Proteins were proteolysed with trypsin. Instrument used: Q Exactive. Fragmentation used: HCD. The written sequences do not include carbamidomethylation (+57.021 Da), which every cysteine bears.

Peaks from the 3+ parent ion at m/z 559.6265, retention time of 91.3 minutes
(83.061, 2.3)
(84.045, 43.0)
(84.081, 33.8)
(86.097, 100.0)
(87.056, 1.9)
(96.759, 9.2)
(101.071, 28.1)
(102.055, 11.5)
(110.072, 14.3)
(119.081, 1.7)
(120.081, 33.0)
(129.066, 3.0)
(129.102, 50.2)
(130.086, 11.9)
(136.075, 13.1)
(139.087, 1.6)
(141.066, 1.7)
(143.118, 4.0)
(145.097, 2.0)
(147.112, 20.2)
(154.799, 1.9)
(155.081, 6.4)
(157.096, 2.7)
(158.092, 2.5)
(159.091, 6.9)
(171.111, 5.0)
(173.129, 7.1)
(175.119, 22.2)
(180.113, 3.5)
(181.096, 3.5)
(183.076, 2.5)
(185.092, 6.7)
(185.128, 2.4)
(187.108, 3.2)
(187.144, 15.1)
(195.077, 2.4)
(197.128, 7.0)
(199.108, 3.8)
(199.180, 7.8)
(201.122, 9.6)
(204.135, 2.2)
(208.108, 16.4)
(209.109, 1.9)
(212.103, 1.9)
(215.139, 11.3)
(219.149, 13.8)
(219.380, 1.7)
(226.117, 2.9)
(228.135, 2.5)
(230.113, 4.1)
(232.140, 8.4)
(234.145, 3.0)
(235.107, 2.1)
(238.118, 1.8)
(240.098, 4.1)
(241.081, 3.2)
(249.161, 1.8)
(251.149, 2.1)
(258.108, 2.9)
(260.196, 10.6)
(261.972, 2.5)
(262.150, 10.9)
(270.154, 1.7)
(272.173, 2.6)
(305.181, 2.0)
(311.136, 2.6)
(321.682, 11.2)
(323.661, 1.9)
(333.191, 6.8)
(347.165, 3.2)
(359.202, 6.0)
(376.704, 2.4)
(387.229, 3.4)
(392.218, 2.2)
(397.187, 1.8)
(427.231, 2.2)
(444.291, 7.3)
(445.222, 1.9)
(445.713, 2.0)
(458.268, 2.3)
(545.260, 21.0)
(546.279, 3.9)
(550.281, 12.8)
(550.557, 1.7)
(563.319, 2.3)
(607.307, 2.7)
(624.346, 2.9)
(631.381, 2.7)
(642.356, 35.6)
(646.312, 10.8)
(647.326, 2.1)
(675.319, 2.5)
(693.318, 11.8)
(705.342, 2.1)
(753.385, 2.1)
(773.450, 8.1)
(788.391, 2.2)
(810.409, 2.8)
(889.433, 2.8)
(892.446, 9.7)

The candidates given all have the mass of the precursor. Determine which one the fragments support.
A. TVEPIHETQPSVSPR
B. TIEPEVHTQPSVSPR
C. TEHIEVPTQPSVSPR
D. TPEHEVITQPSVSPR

D = TPEHEVITQPSVSPR.

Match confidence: near certain, 99%
Peak identities:
175.119 y1 +R
272.173 y2 +P
359.202 y3 +S
458.268 y4 +V
642.356 y6 +PS
321.682 y6++
199.108 b2 +TP
693.318 b6
347.165 b6++
158.092 y1-NH3
624.346 y6-H2O
753.385 y7-NH3
376.704 y7-H2O++
427.231 y8-H2O++
181.096 b2-H2O
788.391 b7-H2O
889.433 b8-H2O
445.222 b8-H2O++
171.111 a2
84.045 immonium E-H2O
86.097 immonium L/I
101.071 immonium Q
102.055 immonium E
110.072 immonium H